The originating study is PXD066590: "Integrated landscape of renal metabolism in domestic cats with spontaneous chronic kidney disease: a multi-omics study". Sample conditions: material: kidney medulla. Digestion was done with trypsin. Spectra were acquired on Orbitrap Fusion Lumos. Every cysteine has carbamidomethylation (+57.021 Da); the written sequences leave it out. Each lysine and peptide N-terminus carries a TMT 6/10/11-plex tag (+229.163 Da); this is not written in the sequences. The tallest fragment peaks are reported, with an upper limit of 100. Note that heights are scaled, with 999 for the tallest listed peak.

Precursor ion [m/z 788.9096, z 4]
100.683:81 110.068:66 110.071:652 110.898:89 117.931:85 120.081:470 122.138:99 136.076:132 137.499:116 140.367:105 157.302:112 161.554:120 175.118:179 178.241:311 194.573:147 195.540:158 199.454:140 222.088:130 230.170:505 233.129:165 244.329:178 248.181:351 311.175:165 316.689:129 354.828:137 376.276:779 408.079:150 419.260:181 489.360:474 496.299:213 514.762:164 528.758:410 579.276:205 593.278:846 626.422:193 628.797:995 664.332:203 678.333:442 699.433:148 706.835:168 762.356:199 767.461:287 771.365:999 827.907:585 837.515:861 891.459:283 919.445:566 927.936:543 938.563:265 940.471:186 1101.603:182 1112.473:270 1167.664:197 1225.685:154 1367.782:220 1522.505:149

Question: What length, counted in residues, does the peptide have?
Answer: A total of 26 residues.

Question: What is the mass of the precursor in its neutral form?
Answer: Mass (neutral) 3151.609 Da, computed as (m/z − 1.00728) × 4.

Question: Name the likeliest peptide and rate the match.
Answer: NGANEGFHEAVGEIMSLSAATPNHLK [confident, 99%]

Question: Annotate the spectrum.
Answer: 110.07 [imm H], 120.08 [imm F], 230.17 [tag ion], 376.28 [y1], 419.26 [y5^2], 489.36 [y2], 496.30 [y7-H2O^2], 528.76 [b8^2], 593.28 [b9^2], 626.42 [y3], 628.80 [b10^2], 678.33 [b11^2], 706.84 [b12^2], 762.36 [b13-H2O^2], 771.37 [b13^2], 827.91 [b14^2], 837.52 [y5], 891.46 [a7], 919.45 [b7], 927.94 [b16-H2O^2], 938.56 [y6], 1167.66 [y9], 1367.78 [y11]

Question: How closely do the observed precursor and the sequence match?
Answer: The calculated m/z comes out at 788.9104, for an error of -1.1 ppm.

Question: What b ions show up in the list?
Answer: b7, b8, b9, b10, b11, b12, b13 and b14.